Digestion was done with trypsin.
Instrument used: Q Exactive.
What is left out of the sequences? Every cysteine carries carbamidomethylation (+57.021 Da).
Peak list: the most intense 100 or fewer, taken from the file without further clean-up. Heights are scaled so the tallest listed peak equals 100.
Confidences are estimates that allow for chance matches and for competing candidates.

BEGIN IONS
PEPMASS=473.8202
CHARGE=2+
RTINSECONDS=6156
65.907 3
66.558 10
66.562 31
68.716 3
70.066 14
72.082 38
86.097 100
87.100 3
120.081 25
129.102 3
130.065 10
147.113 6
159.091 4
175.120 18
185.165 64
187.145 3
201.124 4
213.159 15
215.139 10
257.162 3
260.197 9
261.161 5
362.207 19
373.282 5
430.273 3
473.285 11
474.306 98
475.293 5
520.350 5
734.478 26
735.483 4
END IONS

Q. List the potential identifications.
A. {"LVTIFLLK": 0.99}

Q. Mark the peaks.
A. 147.113 y1, 260.197 y2, 373.282 y3, 520.350 y4, 734.478 y6, 213.159 b2, 129.102 y1-H2O, 185.165 a2, 187.145 internal TI-CO, 201.124 internal VT, 215.139 internal TI, 261.161 internal IF, 362.207 internal TIF, 475.293 internal TIFL, 72.082 Imm-V, 86.097 Imm-L/I, 120.081 Imm-F, 87.100 Imm-L/I 13C, 735.483 y6 13C

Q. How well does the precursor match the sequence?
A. Error -0.5 ppm vs. calculated m/z 473.8204.

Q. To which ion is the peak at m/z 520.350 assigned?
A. What appears at m/z 520.350 is y4, namely the last 4 residues (FLLK), charge 1+.

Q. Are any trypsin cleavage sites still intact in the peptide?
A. Missed cleavages: none.

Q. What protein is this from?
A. DNA topoisomerase 1 (topA, A1AZS7), residues 506 to 513.